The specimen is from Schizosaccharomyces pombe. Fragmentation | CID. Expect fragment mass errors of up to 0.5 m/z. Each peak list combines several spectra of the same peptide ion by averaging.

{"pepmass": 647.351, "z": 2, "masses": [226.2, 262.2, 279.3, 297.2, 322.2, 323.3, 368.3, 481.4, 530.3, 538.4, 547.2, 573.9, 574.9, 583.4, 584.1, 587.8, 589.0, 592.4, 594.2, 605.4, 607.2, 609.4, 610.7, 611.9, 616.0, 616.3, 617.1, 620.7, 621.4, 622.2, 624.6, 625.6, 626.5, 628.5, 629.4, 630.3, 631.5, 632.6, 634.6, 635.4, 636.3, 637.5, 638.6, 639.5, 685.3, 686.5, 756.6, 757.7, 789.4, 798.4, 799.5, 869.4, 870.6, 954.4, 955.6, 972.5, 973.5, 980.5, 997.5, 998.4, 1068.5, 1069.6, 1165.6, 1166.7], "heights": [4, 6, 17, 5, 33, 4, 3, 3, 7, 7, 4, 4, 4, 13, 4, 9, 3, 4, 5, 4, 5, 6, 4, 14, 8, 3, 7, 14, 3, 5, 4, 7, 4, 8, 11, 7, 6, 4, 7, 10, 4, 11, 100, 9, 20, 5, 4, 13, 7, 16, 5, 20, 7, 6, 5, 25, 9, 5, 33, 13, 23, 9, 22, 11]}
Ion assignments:
m/z 638.6: parent-H2O^2
m/z 997.5: y8
m/z 322.2: y2
m/z 972.5: b9
m/z 1068.5: y9
m/z 1165.6: y10
m/z 869.4: y7
m/z 685.3: y5
m/z 279.3: b3-H2O
m/z 798.4: y6
m/z 998.4: y8 M+1
m/z 583.4: y10^2
m/z 1166.7: y10 M+1
m/z 1069.6: y9 M+1
m/z 973.5: b9 M+1
m/z 870.6: y7 M+1
m/z 609.4: b6
m/z 954.4: b9-H2O
m/z 980.5: y8-NH3
m/z 799.5: y6 M+1
m/z 297.2: b3
m/z 226.2: b2
m/z 592.4: b6-NH3
First choice: KPAQAIFSEFR
Confidence in the match: 0.99
Mods: none
Chemical formula: C60H92N16O16
Theoretical neutral mass: 1292.6877 Da
Explained intensity: 61%
From protein: 2-oxoglutarate dehydrogenase, mitochondrial (kgd1, O74378)
Position in protein: 317-327
Stretches of unproven order: F7-E9, F10-R11